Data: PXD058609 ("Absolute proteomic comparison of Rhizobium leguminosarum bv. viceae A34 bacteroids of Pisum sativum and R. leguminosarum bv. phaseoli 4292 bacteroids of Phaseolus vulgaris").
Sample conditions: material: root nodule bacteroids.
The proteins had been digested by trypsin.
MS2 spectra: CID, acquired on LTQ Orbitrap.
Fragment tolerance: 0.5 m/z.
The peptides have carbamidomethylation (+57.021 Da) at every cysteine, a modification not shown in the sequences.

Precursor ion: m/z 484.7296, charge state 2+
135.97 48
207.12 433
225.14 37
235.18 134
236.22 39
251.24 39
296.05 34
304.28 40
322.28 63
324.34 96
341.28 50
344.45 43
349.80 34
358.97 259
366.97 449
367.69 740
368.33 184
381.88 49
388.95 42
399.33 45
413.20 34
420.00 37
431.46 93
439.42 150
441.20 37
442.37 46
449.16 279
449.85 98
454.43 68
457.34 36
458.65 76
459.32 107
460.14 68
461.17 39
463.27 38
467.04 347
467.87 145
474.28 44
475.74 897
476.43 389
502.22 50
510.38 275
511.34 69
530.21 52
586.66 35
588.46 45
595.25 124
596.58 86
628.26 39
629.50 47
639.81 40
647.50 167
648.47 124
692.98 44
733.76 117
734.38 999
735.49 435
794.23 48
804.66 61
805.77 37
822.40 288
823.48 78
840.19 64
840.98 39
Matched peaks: y3 +YEK = 439.42 | y4 +A = 510.38 | y5 +H = 647.50 | y5^2+ = 324.34 | y6 +S = 734.38 | y6^2+ = 367.69 | b2 +AY = 235.18 | b3 +S = 322.28 | b4 +H = 459.32 | b7 +AYE = 822.40 | y5-H2O = 629.50 | y6-H2O^2+ = 358.97 | b3-H2O = 304.28 | b4-H2O = 441.20 | a2 = 207.12 | prec-H2O^2+ = 475.74 | y4 M+1 = 511.34 | y6 M+1 = 735.49 | b7 M+1 = 823.48
Candidates:
1. AYSHAYEK (99%)
Modifications: none
Theoretical neutral mass: 967.4399 Da
Mass error: +4.8 ppm
Intensity explained: 57%
Bond coverage: 5 of 7
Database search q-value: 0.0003
Protein: Uncharacterized protein (GGE66_006866, A0A7W6YVV6)
Location: 220-227
Species: Rhizobium leguminosarum
Neutral mass: 967.445 Da
Stretches of unproven order: A1-Y2, Y6-E7